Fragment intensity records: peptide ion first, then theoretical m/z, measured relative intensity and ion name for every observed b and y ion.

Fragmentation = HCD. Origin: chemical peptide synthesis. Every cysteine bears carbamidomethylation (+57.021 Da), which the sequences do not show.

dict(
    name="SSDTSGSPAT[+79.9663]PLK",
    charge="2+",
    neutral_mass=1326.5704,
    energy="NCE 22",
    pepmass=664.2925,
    ions=[(147.113, 1100, "y1"), (175.071, 1801, "b2"), (290.098, 2500, "b3"), (357.250, 1700, "y3"), (391.146, 5298, "b4"), (478.178, 1899, "b5"), (538.264, 800, "y4"), (577.260, 2300, "y11²⁺"), (622.231, 3501, "b7"), (706.354, 9600, "y6"), (790.321, 800, "b9"), (793.386, 3000, "y7"), (850.407, 9902, "y8"), (937.439, 10000, "y9"), (1038.487, 4099, "y10"), (1153.514, 2300, "y11")]
)

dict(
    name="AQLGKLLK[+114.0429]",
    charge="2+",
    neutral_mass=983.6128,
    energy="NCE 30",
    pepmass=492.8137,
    ions=[(200.103, 10000, "b2"), (261.156, 3799, "y1"), (313.187, 900, "b3"), (370.208, 100, "b4"), (374.240, 2400, "y2"), (393.266, 200, "y6²⁺"), (457.295, 200, "y7²⁺"), (487.324, 1300, "y3"), (498.303, 200, "b5"), (611.388, 700, "b6"), (615.419, 1300, "y4"), (672.440, 5498, "y5"), (724.472, 1000, "b7"), (785.524, 9702, "y6")]
)

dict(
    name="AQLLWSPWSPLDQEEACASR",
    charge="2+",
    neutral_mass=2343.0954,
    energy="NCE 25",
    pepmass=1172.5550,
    ions=[(175.119, 200, "y1"), (200.103, 900, "b2"), (262.151, 100, "y2"), (313.187, 3301, "b3"), (333.188, 200, "y3"), (426.271, 2700, "b4"), (493.219, 600, "y4"), (564.256, 600, "y5"), (612.350, 2900, "b5"), (693.298, 500, "y6"), (699.382, 3701, "b6"), (796.435, 200, "b7"), (822.341, 400, "y7"), (823.367, 2500, "y14²⁺"), (866.883, 1801, "y15²⁺"), (950.400, 1000, "y8"), (959.923, 1801, "y16²⁺"), (982.515, 700, "b8"), (1016.465, 900, "y17²⁺"), (1065.427, 600, "y9"), (1069.547, 1200, "b9"), (1073.007, 1000, "y18²⁺"), (1275.563, 5000, "y11"), (1362.595, 2700, "y12"), (1548.675, 800, "y13"), (1645.728, 10000, "y14"), (1732.760, 5601, "y15"), (1918.839, 1600, "y16")]
)

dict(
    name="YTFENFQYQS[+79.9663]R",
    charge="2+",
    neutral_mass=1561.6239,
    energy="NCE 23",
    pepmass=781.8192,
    ions=[(175.119, 800, "y1"), (265.118, 3799, "b2"), (342.117, 2600, "y2"), (412.187, 700, "b3"), (470.176, 2000, "y3"), (541.229, 3101, "b4"), (576.229, 400, "y8²⁺"), (633.239, 6299, "y4"), (649.764, 10000, "y9²⁺"), (655.272, 2400, "b5"), (700.288, 1801, "y10²⁺"), (761.298, 3101, "y5"), (802.341, 2000, "b6"), (908.366, 4600, "y6"), (930.399, 2500, "b7"), (1022.409, 6802, "y7"), (1093.463, 1300, "b8"), (1151.452, 3201, "y8"), (1221.521, 600, "b9"), (1298.520, 3601, "y9")]
)

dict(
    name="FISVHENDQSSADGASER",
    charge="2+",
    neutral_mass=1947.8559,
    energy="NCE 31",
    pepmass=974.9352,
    ions=[(175.119, 2400, "y1"), (261.160, 2500, "b2"), (348.192, 2300, "b3"), (391.194, 1000, "y3"), (519.252, 10000, "y5"), (584.319, 2000, "b5"), (634.279, 1100, "y6"), (705.316, 700, "y7"), (713.362, 1400, "b6"), (751.809, 7900, "y14²⁺"), (792.348, 2100, "y8"), (801.343, 1100, "y15²⁺"), (844.859, 2500, "y16²⁺"), (879.380, 2500, "y9"), (901.401, 700, "y17²⁺"), (942.432, 1400, "b8"), (1007.439, 3401, "y10"), (1122.466, 1400, "y11"), (1236.509, 4700, "y12"), (1365.551, 5298, "y13"), (1430.618, 1400, "b13"), (1502.610, 3301, "y14"), (1688.711, 700, "y16")]
)

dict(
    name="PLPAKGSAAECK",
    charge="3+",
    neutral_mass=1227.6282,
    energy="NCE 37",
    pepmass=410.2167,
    ions=[(147.113, 2300, "y1"), (211.144, 2800, "b2"), (307.143, 10000, "y2"), (308.197, 100, "b3"), (425.708, 2000, "y8²⁺"), (436.186, 1400, "y3"), (461.227, 700, "y9²⁺"), (507.223, 2600, "y4"), (509.753, 1300, "y10²⁺"), (578.260, 1700, "y5"), (665.292, 1700, "y6"), (722.314, 8799, "y7"), (850.409, 3101, "y8"), (921.446, 2400, "y9")]
)